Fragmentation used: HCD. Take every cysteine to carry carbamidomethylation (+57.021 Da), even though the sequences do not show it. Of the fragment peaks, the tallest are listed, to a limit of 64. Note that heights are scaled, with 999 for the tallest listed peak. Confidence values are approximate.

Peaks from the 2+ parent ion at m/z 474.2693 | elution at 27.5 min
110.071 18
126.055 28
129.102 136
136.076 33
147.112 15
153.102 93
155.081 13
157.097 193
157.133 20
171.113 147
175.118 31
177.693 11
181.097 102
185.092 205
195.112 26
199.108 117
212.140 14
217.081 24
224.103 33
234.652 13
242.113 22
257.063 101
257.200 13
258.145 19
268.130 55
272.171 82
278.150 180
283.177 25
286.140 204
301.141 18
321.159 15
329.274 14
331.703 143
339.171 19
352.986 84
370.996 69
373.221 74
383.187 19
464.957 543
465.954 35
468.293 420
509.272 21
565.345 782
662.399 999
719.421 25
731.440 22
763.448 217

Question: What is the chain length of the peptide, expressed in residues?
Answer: 9 residues long.

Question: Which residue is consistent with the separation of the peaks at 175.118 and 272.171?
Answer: For a gap of 97.053, the match is proline (P), with residue mass 97.053.

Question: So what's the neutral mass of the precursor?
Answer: 946.524 Da, which is the difference m/z − 1.00728 multiplied by 2.

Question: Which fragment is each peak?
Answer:
| m/z | ion |
|---|---|
| 175.118 | y1 +R |
| 272.171 | y2 +P |
| 468.293 | y4 +PV |
| 234.652 | y4^2 |
| 565.345 | y5 +P |
| 283.177 | y5^2 |
| 662.399 | y6 +P |
| 331.703 | y6^2 |
| 763.448 | y7 +T |
| 185.092 | b2 +SP |
| 286.140 | b3 +T |
| 373.221 | y7-H2O^2 |
| 268.130 | b3-H2O |
| 157.097 | a2 |
| 258.145 | a3 |
| 171.113 | internal-PT-CO |
| 181.097 | internal-PT-H2O |
| 195.112 | internal-PP |
| 199.108 | internal-PT |

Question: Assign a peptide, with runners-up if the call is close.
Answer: SPTPPPVPR, firm, 99%

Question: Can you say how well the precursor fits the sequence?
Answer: Theoretical m/z 474.2691; mass error +0.5 ppm.

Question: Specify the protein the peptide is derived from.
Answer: NCK-interacting protein with SH3 domain (NCKIPSD, Q9NZQ3), residues 240 to 248.